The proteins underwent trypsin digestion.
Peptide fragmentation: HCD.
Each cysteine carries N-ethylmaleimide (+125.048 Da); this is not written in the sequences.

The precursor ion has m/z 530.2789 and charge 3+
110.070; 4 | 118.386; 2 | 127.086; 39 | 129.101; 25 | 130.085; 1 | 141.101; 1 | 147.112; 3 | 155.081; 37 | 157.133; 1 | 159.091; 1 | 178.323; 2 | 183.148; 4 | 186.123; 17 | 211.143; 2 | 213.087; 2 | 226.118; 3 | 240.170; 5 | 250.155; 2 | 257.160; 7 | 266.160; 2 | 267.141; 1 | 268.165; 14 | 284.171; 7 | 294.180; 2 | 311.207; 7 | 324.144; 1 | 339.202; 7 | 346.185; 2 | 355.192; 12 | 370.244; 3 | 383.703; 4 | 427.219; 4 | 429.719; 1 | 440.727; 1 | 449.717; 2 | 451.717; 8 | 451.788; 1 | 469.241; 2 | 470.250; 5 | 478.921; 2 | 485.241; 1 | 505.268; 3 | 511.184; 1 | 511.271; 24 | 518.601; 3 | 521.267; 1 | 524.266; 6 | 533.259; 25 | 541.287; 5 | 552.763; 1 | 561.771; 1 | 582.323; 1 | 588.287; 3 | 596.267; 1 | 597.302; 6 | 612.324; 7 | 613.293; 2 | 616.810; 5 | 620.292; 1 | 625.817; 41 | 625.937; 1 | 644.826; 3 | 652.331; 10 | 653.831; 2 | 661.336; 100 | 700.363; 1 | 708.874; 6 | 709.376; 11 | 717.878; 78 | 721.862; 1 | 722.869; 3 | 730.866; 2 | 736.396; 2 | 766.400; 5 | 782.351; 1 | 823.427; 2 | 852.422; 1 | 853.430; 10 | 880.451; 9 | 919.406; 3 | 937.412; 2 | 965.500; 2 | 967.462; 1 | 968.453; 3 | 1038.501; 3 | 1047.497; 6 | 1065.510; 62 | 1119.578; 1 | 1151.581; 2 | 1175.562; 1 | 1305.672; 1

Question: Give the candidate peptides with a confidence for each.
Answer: GPLAGKPDSGPAAWHK [0.99]

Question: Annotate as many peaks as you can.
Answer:
y13++: 661.34
y14++: 717.88
y10: 1065.51
y12++: 625.82
a2: 127.09
b2: 155.08
y10++: 533.26
y1-H2O: 129.10
y15+++: 511.27
int GK: 186.12
b3: 268.17
y6++: 355.19
y6: 709.38
y13-H2O++: 652.33
y8: 853.43
b10: 880.45
y2: 284.17
b4: 339.20
int AGK: 257.16
y5: 612.32
a4: 311.21
y11++: 597.30
y10-H2O: 1047.50
y14-H2O++: 708.87
a3: 240.17
y4: 541.29
y7: 766.40
y12-H2O++: 616.81
y3: 470.25
y8++: 427.22
y7++: 383.70
int PL-CO: 183.15
imm(H): 110.07
y1: 147.11
y9: 968.45
int LAGK: 370.24
int GPA: 226.12
y2-H2O: 266.16
b8: 736.40
b9: 823.43
y14+++: 478.92
b3-H2O: 250.16
int PD: 213.09
int PL: 211.14
y1-NH3: 130.09
int WH: 324.14
b10++: 440.73
b15++: 721.86
y2-NH3: 267.14
imm(W): 159.09
b13: 1119.58